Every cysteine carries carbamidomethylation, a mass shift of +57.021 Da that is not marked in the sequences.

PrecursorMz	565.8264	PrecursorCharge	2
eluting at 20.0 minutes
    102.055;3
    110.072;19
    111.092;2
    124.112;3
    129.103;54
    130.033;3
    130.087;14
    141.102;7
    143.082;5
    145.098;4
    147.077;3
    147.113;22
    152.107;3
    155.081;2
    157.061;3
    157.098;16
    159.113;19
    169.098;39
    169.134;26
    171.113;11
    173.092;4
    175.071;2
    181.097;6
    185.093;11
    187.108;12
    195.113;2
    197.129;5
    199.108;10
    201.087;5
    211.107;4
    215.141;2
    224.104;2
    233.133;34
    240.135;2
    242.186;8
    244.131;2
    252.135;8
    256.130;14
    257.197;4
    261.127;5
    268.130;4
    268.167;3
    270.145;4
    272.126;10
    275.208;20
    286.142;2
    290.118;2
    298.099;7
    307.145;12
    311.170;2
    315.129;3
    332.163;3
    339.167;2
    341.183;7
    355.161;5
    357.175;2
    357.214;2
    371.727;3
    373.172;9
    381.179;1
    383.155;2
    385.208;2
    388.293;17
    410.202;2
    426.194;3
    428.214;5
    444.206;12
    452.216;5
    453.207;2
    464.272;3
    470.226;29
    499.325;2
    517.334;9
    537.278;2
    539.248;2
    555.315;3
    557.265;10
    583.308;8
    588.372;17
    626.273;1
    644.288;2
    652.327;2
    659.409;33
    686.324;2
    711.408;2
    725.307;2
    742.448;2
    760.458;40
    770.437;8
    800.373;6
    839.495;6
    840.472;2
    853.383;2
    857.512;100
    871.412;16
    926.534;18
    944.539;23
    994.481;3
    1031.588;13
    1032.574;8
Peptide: VSSPTAAEIKK, very strong
Modified residues: none; Elemental formula: C49H87N13O17; Monoisotopic mass: 1129.6343 Da; Precursor mass error: +3.5 ppm; Intensity explained: 70%
Peak identities: 857.512 y8, 129.103 y1-18, 760.458 y7, 169.098 b2-18, 659.409 y6, 470.226 internal PTAAE, 944.539 y9, 147.113 y1, 275.208 y2, 159.113 a2, 926.534 y9-18, 388.293 y3, 588.372 y5, 157.098 internal SP-28, 130.087 y1-17, 256.130 b3-18, 187.108 b2, 185.093 internal SP, 171.113 internal PT-28, 199.108 internal PT, 272.126 internal SSP, 517.334 y4, 373.172 internal SSPT, 242.186 internal IK, 252.135 internal PTA-18, 583.308 internal PTAAEI, 341.183 internal PTAA, 181.097 internal PT-18, 839.495 y8-18, 143.082 internal AA, 201.087 internal AE, 270.145 internal PTA, 257.197 y2-18, 268.130 internal SPT-18, 173.092 internal TA, 145.098 internal TA-28, 102.055 imm. E, 147.077 internal SS-28, 157.061 internal SS-18, 371.727 y7-18(2+), 155.081 internal TA-18, 286.142 internal SPT, 357.175 internal SPTA, 385.208 internal AAEI, 499.325 y4-18, 742.448 y7-18, 175.071 internal SS, 244.131 internal TAA
Likely also present: M[Oxidation]IANELHCK (2+, m/z 566.27): 261.127 b2, 307.145 y2, 332.163 b3, 444.206 y3, 800.373 y6, 871.412 y7

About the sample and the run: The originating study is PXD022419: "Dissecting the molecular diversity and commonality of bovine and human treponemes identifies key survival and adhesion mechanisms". Conditions of this sample: material: cell pellet. enzyme=trypsin. The measurements were made on Q Exactive.